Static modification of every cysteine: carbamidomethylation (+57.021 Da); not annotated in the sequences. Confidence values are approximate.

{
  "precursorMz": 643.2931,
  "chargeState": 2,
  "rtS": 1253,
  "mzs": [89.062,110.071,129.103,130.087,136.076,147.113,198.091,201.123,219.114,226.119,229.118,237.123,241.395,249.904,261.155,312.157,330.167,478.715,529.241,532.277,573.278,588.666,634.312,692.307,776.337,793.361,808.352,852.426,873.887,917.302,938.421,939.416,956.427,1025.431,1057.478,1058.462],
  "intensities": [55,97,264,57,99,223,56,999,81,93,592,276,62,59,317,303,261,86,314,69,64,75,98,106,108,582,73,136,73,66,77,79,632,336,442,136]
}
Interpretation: DLTYTCRDNK
How sure: 0.90
Also possible: none
Modifications: only the fixed ones | Theoretical neutral mass: 1284.5769 Da | Precursor mass error: -4.0 ppm | Bonds covered: 7 of 9 | Protein: Retinoic acid receptor RXR-alpha (RXRA, P19793) | Location: 166-175 | Protein's organism: Homo sapiens | Observed mass: 1284.572 Da | Residues whose order the peaks leave open: D1-L2, R7-D8
Fragment matches: y1 +K at 147.113 | y2 +N at 261.155 | y4 +RD at 532.277 | y5 +C at 692.307 | y6 +T at 793.361 | y7 +Y at 956.427 | y7++ at 478.715 | y8 +T at 1057.478 | y8++ at 529.241 | b2 +DL at 229.118 | b3 +T at 330.167 | b8 at 1025.431 | y1-H2O at 129.103 | y1-NH3 at 130.087 | y6-NH3 at 776.337 | y7-H2O at 938.421 | b3-H2O at 312.157 | a2 at 201.123 | immonium Y at 136.076

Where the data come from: Sample origin: Homo sapiens. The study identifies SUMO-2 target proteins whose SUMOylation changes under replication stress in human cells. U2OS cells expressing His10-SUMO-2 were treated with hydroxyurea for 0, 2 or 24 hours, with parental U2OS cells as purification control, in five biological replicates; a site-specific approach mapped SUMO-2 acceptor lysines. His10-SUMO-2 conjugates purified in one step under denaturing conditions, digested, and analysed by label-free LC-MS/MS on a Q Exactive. Sample details: strain: U2OS; treatment: hydroxyurea; time: 24 h; extract: His10-SUMO-2 conjugate purification (denaturing). For digestion, trypsin was used. Precursor fragmentation: HCD.